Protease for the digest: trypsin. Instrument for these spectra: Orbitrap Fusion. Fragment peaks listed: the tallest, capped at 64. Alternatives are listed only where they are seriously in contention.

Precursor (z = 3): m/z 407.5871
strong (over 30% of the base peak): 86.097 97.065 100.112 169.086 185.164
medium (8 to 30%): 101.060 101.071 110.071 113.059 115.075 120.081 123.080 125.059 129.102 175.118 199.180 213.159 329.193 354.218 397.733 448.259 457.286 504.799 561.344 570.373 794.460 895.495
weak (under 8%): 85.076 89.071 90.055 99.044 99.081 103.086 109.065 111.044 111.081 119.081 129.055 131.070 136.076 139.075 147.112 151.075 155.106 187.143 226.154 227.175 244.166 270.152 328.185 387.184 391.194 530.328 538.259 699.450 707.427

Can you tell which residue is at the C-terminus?
K = lysine.

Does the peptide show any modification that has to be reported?
None.

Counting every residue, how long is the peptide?
Its length is 11 residues.

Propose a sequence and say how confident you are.
VLLTSHLGRPK
Reliability: 0.99
Runners-up: -

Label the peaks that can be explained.
86.10,imm(L/I)
110.07,imm(H)
129.10,y1-H2O
147.11,y1
185.16,a2
199.18,internal LL-CO
213.16,b2
226.15,y2-H2O
227.18,internal LL
244.17,y2
354.22,y6++
397.73,y7++
448.26,y8++
457.29,y4
504.80,y9++
561.34,y10++
570.37,y5
707.43,y6
794.46,y7

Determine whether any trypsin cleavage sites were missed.
No.

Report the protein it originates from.
Phosphoglycerate kinase, chloroplastic (P41758), residues 118 to 128 (not unique: other genes encoding it, 1).

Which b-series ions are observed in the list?
b2.